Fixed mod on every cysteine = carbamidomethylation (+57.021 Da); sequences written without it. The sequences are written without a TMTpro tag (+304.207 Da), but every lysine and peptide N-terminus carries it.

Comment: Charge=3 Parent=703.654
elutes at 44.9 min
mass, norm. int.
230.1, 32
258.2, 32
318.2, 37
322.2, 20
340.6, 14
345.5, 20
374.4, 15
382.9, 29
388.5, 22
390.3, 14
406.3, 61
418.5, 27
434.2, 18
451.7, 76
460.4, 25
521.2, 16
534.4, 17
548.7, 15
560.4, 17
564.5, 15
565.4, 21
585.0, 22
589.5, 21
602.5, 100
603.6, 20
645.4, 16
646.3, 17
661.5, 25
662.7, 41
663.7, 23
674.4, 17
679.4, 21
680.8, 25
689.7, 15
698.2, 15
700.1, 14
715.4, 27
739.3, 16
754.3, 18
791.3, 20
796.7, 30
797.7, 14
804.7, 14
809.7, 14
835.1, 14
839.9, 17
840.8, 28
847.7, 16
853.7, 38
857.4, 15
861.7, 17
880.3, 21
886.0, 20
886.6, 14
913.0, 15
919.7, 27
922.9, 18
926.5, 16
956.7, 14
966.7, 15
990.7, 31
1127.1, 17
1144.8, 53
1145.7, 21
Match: TPVSDDAESTSMFDM(+15.99)R (likely); alternatively TPVSDDAESTSM(+15.99)FDMR (long shot)
These differ only in where the modification sits.
Protein's organism: Mus musculus
Assignments, taking the likeliest candidate:
- 322.2: y2
- 406.3: b1
- 560.4: y9++ or b8++
- 602.5: b3
- 603.6: b3 M+1
- 715.4: y5
- 919.7: b6
- 990.7: b7

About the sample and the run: Sample origin: Mus musculus. Cryopulverized cerebellum lysed by sonication, DTT/CAA, SP3 cleanup and on-bead Trypsin/LysC digestion; TMTpro labeling and high pH reverse phase fractionation; EASY-nLC 1200, 50 cm EASY-Spray column, Orbitrap Eclipse with MS2, SPS-MS3 or RTS-MS3 acquisition. Sample details: material: cerebellum; tmt mix: wild type and Fmr1 knockout. The digest was prepared with trypsin. Mass spectrometer: Orbitrap Eclipse. Fragmentation method: HCD. Fragment m/z values are accurate only to about 0.5.